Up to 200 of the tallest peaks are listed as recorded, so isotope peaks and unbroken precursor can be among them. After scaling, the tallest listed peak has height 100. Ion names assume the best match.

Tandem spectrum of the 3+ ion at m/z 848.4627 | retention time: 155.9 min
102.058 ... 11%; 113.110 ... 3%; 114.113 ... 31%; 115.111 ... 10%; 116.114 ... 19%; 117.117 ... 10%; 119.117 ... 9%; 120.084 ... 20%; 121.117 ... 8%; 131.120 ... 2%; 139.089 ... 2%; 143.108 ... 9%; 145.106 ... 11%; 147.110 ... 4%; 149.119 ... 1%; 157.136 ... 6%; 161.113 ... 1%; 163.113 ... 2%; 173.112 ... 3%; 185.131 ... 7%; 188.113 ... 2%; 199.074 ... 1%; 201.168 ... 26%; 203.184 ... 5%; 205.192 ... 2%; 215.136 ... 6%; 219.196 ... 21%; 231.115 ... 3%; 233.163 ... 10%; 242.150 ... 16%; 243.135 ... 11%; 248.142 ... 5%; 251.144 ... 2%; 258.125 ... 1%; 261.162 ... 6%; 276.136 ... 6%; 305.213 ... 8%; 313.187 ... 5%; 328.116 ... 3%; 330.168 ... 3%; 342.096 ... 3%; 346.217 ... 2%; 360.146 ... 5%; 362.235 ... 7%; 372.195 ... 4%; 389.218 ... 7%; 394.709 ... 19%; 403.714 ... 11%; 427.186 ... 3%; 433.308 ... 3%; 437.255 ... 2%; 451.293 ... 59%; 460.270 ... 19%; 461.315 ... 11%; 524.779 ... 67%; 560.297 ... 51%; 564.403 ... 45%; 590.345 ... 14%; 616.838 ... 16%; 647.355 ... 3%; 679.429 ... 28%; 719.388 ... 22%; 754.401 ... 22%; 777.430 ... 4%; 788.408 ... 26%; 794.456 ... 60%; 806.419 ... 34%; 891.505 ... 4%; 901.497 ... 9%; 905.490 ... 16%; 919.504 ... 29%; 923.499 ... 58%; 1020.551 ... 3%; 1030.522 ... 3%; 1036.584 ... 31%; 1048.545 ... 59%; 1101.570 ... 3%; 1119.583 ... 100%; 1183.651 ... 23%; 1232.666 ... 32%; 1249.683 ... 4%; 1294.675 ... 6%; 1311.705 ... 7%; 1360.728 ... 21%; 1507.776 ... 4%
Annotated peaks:
113.110: reporter
114.113: reporter
115.111: reporter
116.114: reporter
117.117: reporter
119.117: reporter
121.117: reporter
233.163: int FL-CO
242.150: int LQ
243.135: int LE
248.142: int QF-CO
261.162: int FL
276.136: int QF
305.213: tag ion
313.187: int ALQ
330.168: int ESL
362.235: b1+
389.218: y4-NH3++
433.308: a2+
564.403: y2+
590.345: b3+
647.355: y8-H2O++
679.429: y3+
719.388: b4+
777.430: y4-NH3+
788.408: b5-H2O+
794.456: y4+
806.419: b5+
891.505: a6+
901.497: b6-H2O+
905.490: y5-H2O+
919.504: b6+
923.499: y5+
1020.551: a7+
1036.584: y6+
1048.545: b7+
1101.570: b8-H2O+
1119.583: b8+
1183.651: y7+
1232.666: b9+
1294.675: y8-NH3+
1311.705: y8+
1360.728: b10+
Top hit: (itraq8)-GVEESLEALQFLEN(deam)DLK(itraq8) (confidence 99%)
Formula: C99[13C]14H183N25[15N]2O38
Calculated monoisotopic mass: 2542.3628 Da
Precursor mass error: +1.4 ppm
Matched intensity: 64%
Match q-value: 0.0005
From protein: glutathione transferase (Lalb_Chr03g0042741, A0A6A5PFW6)
Position in protein: 127-143
Observed mass: 2542.366 Da

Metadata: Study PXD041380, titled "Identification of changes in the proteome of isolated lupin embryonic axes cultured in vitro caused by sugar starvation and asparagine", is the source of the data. Species in the dataset: Lupinus albus and Lupinus mutabilis. Experimental condition: material: embryonic axes; time: 96 h in vitro culture; medium: Heller medium. Cleavage enzyme: trypsin. What were the spectra measured on? Q Exactive.